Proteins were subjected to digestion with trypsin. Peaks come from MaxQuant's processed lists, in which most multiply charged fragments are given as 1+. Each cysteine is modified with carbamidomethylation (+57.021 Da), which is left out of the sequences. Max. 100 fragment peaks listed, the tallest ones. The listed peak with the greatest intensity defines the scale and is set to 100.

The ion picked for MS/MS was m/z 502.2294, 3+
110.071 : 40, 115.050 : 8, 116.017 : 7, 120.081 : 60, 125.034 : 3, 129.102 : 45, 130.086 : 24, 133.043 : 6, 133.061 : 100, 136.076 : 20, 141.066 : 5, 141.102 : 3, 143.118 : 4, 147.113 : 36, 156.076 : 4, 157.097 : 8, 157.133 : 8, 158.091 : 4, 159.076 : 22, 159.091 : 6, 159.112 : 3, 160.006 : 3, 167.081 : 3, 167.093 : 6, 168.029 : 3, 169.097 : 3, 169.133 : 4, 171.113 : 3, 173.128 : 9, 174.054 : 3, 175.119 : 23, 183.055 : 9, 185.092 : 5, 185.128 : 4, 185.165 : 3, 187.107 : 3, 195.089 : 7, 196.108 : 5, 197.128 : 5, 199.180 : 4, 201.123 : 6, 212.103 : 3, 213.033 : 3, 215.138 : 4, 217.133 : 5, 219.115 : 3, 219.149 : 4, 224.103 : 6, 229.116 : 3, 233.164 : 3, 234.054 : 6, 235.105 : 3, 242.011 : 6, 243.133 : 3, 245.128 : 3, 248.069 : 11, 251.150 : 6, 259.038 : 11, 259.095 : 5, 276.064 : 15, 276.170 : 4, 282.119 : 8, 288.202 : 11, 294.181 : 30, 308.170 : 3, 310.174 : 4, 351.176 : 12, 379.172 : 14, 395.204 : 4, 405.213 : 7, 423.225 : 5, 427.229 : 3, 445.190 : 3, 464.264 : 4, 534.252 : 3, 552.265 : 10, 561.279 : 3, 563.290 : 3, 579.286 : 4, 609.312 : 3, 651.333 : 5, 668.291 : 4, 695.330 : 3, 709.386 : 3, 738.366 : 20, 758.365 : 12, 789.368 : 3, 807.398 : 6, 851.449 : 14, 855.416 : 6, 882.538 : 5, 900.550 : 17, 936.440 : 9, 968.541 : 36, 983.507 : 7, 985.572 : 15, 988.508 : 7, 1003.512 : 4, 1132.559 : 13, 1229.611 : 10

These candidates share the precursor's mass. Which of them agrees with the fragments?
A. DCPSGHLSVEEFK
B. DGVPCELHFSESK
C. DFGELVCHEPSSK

A fits best. Match counts for b and y ions: 12 for A, 2 for B and 2 for C.

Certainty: 0.99
Annotation:
  110.071 Imm-H
  120.081 Imm-F
  129.102 y1-H2O
  130.086 y1-NH3
  133.043 Imm-C(cam)
  147.113 y1
  248.069 a2
  276.064 b2
  276.170 y2-H2O
  282.119 int(SGH)
  294.181 y2
  308.170 int(GHL)
  379.172 int(PSGH)
  395.204 int(SGHL)
  405.213 y3-H2O
  423.225 y3
  445.190 int(SVEE)
  534.252 y4-H2O
  552.265 y4
  579.286 int(PSGHLS)
  651.333 y5
  695.330 y12 2+
  738.366 y6
  851.449 y7
  988.508 y8
  1132.559 y10
  1229.611 y11